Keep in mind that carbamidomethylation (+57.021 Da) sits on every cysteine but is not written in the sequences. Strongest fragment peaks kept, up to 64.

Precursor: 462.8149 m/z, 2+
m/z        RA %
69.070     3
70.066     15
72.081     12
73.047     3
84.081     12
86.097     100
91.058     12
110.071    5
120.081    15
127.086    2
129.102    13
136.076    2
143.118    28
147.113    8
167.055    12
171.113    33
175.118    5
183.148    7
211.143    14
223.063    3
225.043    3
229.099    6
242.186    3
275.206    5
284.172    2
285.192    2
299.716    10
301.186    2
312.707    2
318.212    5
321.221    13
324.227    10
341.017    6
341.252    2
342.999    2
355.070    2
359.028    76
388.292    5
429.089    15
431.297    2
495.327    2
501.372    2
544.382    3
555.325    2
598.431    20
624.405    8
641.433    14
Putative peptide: AVIPLLK[Carbamyl]K - 90%
Modifications: carbamylation on K7 | Elemental formula: C44H81N11O10 | Error: -1.7 ppm | Share of listed intensity explained: 58% | Backbone bonds with an ion: 6 of 7 | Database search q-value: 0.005 | Protein: Glycoside hydrolase family 38 N-terminal domain-containing protein (DPMN_140453, A0A9D4JLR3) | Residues: 187-194 | Species: Dreissena polymorpha
Peak annotations:
- 147.113: y1
- 318.212: y2
- 431.297: y3
- 544.382: y4
- 641.433: y5
- 321.221: y5(2+)
- 171.113: b2
- 129.102: y1-H2O
- 301.186: y2-NH3
- 624.405: y5-NH3
- 312.707: y5-NH3(2+)
- 143.118: a2
- 183.148: int IP-CO
- 211.143: int IP
- 285.192: int LK[Carbamyl]
- 324.227: int IPL
- 495.327: int PLLK[Carbamyl]
- 70.066: P immonium
- 72.081: V immonium
- 84.081: K-NH3 immonium
- 86.097: L/I immonium

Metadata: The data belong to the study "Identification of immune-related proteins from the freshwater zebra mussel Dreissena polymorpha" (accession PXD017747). Organism: Dreissena polymorpha. The peptides come from proteins digested with trypsin. The data come from Q Exactive HF.